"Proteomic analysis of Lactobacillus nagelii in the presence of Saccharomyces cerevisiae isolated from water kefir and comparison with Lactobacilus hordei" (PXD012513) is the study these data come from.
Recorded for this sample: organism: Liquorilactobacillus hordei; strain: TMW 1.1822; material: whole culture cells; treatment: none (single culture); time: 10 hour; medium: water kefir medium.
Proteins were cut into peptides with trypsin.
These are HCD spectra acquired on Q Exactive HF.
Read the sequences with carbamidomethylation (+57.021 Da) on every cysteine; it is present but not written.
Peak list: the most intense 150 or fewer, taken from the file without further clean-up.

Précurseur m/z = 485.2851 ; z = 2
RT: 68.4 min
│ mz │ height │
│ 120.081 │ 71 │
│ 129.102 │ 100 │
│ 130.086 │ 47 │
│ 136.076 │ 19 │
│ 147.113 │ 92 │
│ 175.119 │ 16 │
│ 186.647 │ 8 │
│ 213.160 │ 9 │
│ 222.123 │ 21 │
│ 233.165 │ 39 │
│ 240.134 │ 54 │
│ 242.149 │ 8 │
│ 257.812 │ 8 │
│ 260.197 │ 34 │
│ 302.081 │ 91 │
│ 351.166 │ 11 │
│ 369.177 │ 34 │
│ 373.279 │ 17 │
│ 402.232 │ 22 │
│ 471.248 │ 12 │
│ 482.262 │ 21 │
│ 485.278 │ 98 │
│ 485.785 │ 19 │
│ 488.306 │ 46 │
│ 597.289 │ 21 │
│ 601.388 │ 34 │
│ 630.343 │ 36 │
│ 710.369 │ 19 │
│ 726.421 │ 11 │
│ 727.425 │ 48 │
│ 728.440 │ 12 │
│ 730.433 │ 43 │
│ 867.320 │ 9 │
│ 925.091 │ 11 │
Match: (-17.03)-QKEIDLLK (0.99)
Theoretical neutral mass: 968.5542 Da
Mass error: +1.4 ppm
Explained intensity: 52%
Residues the ladder does not order: Q1-K2
Interpreted peaks: 147.113: y1 +K, 260.197: y2 +L, 373.279: y3 +L, 488.306: y4 +D, 601.388: y5 +I, 730.433: y6 +E, 240.134: b2 +(-17.03)-QK, 369.177: b3 +E, 482.262: b4 +I, 597.289: b5 +D, 710.369: b6 +L, 129.102: y1-H2O, 130.086: y1-NH3, 222.123: b2-H2O, 351.166: b3-H2O